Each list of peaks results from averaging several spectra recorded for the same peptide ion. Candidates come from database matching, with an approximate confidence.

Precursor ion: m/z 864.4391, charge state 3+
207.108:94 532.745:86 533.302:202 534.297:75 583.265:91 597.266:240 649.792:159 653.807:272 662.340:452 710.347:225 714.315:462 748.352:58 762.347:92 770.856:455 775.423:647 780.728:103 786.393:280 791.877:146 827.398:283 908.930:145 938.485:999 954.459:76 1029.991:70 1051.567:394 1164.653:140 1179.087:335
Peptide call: AYPDLGHSLSQEELLYLESWIK (prob. 90%)
Elemental formula: C120H179N27O37
Backbone bonds with an ion: 9 of 21
Stretches of unproven order: A1-Y2, P3-L9, S10-E12, S19-K22
Peak annotations: y7 = 938.485 | y6 = 775.423 | b13(2+) = 714.315 | b14(2+) = 770.856 | y5 = 662.340 | y8 = 1051.567 | y20(2+) = 1179.087 | b15(2+) = 827.398 | y20(3+) = 786.393 | y4 = 533.302 | b12(2+) = 649.792 | b16(2+) = 908.930 | y9 = 1164.653 | a2 = 207.108 | b14-17(2+) = 762.347 | b9 = 954.459 | y4 13C = 534.297 | b18(2+) = 1029.991

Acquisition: Biological source: Zea mays. The fragments were produced by CID.